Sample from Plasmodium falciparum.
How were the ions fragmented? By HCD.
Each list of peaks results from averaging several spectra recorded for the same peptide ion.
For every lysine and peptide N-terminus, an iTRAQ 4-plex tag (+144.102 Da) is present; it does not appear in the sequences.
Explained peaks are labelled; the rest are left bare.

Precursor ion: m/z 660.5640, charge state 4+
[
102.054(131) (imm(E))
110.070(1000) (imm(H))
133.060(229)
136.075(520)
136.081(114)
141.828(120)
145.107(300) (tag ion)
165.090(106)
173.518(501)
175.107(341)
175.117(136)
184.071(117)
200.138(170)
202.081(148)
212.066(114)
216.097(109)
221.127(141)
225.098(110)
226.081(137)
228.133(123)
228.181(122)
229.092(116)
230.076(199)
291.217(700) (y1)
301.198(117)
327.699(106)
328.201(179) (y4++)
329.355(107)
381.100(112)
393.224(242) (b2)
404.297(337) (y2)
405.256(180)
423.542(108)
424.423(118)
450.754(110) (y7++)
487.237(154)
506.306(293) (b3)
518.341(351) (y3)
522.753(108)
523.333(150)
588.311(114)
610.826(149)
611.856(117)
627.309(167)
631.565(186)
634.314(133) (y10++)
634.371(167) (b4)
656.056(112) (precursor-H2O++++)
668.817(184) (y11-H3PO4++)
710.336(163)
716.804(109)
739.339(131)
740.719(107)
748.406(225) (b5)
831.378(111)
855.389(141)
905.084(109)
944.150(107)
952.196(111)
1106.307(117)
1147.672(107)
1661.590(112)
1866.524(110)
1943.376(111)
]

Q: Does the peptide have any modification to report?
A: Yes. What should be reported: phosphorylation on S10.

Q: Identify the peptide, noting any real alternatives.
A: TFLQNENITS(ph)HDDGTSHNLK
Reliability: 85%
Could also be: TFLQNENIT(ph)SHDDGTSHNLK [10%]
Same sequence; the site is what is uncertain.

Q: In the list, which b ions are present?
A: b2, b3, b4 and b5.

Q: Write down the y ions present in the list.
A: y1, y2, y3, y4, y7 and y10.